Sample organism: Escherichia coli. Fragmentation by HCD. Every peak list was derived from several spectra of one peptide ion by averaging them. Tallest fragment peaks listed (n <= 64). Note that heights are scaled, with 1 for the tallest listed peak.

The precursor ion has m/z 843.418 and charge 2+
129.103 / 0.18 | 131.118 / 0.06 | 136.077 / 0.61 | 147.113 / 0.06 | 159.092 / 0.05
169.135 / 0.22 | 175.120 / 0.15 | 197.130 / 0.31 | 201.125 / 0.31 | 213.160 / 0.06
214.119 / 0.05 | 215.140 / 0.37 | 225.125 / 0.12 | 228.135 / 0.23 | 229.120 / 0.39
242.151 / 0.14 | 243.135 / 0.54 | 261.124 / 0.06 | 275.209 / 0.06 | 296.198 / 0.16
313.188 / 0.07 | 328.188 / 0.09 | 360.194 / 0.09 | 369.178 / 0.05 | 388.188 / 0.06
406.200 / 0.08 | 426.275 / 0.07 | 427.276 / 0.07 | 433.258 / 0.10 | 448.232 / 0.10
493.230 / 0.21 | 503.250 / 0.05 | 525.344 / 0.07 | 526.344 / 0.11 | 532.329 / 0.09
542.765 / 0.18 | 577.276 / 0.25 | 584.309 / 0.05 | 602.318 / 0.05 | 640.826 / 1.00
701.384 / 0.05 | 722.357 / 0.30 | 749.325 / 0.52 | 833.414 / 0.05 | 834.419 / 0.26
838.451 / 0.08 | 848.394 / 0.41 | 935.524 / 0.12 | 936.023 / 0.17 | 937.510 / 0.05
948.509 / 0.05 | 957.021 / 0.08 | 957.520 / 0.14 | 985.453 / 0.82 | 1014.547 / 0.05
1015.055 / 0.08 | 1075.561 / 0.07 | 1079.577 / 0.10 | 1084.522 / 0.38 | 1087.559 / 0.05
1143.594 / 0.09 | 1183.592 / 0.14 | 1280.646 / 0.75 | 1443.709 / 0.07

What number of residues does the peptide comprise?
Length: 14 residues.

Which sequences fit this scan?
ELYPVVHVGDESWR - near certain, 99%

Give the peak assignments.
175.120  y1
448.232  y3
577.276  y4
749.325  y6
848.394  y7
985.453  y8
493.230  y8 2+
1084.522  y9
542.765  y9 2+
1183.592  y10
1280.646  y11
640.826  y11 2+
1443.709  y12
722.357  y12 2+
243.135  b2
406.200  b3
503.250  b4
602.318  b5
701.384  b6
838.451  b7
937.510  b8
225.125  b2-H2O
388.188  b3-H2O
584.309  b5-H2O
215.140  a2
834.419  precursor-H2O 2+
169.135  internal PV-CO
197.130  internal PV
261.124  internal YP
296.198  internal PVV
360.194  internal YPV
433.258  internal PVVH
532.329  internal PVVHV
136.077  imm. Y
159.092  imm. W